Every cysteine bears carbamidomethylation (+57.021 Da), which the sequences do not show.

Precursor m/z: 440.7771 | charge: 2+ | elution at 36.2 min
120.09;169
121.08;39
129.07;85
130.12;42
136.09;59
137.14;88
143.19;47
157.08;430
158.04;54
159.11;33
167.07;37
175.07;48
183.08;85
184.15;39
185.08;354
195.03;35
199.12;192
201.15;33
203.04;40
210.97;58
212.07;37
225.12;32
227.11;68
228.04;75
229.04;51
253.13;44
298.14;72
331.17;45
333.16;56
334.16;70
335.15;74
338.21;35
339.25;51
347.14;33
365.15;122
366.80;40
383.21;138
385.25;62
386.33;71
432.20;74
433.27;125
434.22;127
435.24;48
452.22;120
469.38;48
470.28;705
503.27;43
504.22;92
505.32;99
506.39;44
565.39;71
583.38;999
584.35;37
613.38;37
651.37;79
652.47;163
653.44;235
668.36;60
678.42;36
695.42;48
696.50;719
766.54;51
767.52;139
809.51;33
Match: ALILSPTR(+10) (65%); else ALIISPTR(+10) (35%)
Observed mass: 879.540 Da
Fragment assignments, taking the likeliest candidate: 157.08 -> a2, 185.08 -> y1 or b2, 298.14 -> b3, 365.15 -> y3-H2O, 383.21 -> y3, 452.22 -> y4-H2O, 470.28 -> y4, 565.39 -> y5-H2O, 583.38 -> y5, 584.35 -> y5 13C, 696.50 -> y6, 809.51 -> y7

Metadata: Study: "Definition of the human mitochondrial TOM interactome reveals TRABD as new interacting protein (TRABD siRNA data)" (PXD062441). Species of origin: Homo sapiens. Sample conditions: strain: HEK293 Flp-In T-REx; material: whole cell lysate; medium: SILAC DMEM high glucose with 10% dialyzed FBS; time: 72 h after siRNA transfection; silac mix: TRABD siRNA versus non-targeting siRNA. The protease used was trypsin. Instrument = Orbitrap Ascend; fragmentation = HCD. The fragment scans are low resolution (about ±0.5 m/z).